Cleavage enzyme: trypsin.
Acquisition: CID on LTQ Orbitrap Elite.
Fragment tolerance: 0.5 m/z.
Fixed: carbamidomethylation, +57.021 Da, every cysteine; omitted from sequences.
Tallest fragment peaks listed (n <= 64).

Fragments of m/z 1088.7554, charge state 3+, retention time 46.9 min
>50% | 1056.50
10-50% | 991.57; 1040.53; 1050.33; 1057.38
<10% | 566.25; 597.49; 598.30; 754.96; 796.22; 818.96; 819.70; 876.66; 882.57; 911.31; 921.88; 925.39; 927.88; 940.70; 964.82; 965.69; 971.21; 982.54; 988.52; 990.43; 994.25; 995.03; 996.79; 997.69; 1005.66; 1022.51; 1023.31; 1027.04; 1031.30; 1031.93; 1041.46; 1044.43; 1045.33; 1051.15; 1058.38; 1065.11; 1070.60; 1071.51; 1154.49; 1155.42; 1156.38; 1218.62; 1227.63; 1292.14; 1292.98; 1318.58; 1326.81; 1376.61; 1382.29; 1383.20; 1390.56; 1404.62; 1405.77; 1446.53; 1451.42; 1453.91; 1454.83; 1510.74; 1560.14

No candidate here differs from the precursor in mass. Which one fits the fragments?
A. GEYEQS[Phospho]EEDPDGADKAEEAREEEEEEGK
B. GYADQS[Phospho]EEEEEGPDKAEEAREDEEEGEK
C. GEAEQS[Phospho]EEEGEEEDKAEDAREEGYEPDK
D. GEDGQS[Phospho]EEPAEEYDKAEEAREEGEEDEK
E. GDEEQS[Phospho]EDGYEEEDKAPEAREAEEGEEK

Option C. Ion types: b and y; matched: 3 for A, 4 for B, 10 for C, 3 for D and 2 for E.

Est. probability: 0.99
Peak annotations: y10++ (597.49), y13++ (754.96), b9-H3PO4 (971.21), y17++ (1005.66), b27+++ (1040.53), prec-H3PO4+++ (1056.50), y21-H2O++ (1218.62), b25-H3PO4++ (1404.62)